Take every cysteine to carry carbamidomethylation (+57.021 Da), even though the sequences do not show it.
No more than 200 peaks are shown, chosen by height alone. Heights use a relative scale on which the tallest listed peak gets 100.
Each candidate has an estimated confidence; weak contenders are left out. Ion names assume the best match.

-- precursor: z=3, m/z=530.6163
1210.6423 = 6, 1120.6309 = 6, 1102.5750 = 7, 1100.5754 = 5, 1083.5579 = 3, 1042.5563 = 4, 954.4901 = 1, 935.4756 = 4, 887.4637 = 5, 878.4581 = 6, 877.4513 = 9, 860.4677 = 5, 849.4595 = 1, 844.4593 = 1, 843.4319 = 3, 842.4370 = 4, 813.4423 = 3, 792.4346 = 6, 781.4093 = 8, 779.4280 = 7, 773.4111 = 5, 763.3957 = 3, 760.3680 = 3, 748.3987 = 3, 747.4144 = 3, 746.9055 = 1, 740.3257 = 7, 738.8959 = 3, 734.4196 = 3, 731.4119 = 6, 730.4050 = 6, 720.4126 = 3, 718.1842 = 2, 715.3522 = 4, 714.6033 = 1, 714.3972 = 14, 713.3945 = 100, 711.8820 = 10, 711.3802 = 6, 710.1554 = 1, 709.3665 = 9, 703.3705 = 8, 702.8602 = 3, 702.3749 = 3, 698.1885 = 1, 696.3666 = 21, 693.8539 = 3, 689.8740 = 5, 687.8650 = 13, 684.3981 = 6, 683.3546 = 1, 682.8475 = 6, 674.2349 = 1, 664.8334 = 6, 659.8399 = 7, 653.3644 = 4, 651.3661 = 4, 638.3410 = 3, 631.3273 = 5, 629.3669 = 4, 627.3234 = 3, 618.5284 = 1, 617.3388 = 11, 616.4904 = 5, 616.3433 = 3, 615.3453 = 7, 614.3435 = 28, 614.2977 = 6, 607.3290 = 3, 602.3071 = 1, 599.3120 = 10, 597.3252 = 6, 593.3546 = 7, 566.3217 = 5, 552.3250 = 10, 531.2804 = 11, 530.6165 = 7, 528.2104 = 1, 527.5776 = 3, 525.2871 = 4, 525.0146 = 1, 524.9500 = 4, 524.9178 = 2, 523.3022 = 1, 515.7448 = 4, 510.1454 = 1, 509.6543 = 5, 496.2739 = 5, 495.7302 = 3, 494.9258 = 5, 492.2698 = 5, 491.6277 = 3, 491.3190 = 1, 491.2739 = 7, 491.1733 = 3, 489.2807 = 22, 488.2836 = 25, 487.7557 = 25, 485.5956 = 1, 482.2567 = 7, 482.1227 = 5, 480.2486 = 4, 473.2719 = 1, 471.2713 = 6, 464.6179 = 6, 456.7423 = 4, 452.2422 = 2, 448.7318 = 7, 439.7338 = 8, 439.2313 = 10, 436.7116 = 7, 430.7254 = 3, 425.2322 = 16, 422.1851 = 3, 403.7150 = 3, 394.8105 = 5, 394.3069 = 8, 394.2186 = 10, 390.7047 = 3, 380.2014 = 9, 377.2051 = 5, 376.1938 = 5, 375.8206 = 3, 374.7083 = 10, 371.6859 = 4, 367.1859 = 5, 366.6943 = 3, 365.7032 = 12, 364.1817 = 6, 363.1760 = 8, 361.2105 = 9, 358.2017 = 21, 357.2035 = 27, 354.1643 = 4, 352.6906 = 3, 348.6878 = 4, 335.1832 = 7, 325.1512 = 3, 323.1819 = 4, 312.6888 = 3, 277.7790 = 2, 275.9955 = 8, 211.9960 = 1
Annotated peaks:
488.2836: y4
713.3945: y6
357.2035: y6²⁺
842.4370: y7
1042.5563: y9
614.3435: y11²⁺
711.3802: y13²⁺
746.9055: y14²⁺
363.1760: b4
491.2739: b5
748.3987: b8
374.7083: b8²⁺
877.4513: b9
439.2313: b9²⁺
487.7557: b10²⁺
1102.5750: b11
599.3120: y5-NH3
696.3666: y6-NH3
348.6878: y6-NH3²⁺
1210.6423: y11-NH3
702.3749: y13-H2O²⁺
702.8602: y13-NH3²⁺
631.3273: b7-H2O
730.4050: b8-H2O
365.7032: b8-H2O²⁺
430.7254: b9-NH3²⁺
335.1832: a4
720.4126: a8
849.4595: a9
524.9500: precursor-NH3³⁺
530.6165: precursor³⁺
323.1819: int GHK
394.2186: int AGHK
439.7338: b9²⁺ iso1
525.2871: precursor-NH3³⁺ iso1
711.8820: y13²⁺ iso1
714.3972: y6 iso1
878.4581: b9 iso1
First choice: PAGHKGTVEPQLEAR
ID confidence: 99%
Chemical formula: C68H112N22O22
Explained intensity: 46%
Backbone bonds with an ion: 9 of 14
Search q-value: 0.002

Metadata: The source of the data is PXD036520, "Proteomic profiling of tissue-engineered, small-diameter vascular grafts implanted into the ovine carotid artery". Biological source: Ovis aries. Proteomic profiling of biodegradable small-diameter tissue-engineered vascular grafts explanted from the sheep carotid artery after long-term implantation, to find molecular signatures of graft remodelling or failure. Grafts are compared with intact contralateral carotid arteries from the same animals. Digestion: trypsin. MS/MS acquired on timsTOF Pro.